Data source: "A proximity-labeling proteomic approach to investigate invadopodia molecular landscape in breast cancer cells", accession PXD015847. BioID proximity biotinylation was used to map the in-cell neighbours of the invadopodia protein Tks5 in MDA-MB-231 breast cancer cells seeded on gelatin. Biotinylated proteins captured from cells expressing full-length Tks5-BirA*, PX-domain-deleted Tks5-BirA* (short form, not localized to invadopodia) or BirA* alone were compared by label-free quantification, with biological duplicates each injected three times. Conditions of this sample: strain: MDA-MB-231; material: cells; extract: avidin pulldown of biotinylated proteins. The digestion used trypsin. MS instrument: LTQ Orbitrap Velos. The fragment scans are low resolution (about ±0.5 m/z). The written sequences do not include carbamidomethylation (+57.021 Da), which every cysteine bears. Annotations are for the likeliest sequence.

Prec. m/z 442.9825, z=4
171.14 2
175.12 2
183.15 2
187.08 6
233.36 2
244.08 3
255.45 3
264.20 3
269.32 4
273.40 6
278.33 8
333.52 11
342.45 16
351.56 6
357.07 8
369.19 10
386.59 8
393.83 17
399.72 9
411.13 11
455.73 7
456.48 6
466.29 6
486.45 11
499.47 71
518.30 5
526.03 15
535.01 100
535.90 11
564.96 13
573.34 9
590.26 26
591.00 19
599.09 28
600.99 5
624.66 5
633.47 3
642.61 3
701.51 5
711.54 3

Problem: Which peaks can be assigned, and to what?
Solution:
y2 or y8(3+)	333.52
b4	486.45
y8(2+)	499.47
y9-H2O(2+)	526.03
y9(2+)	535.01
b5	573.34
y10(2+)	599.09
y11(2+)	642.61
b6	701.51
y5	711.54

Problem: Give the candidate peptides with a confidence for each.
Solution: IRDTSQASAQHQLWK
ID confidence: 99%

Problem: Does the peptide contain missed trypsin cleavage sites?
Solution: Uncut after R2; total 1.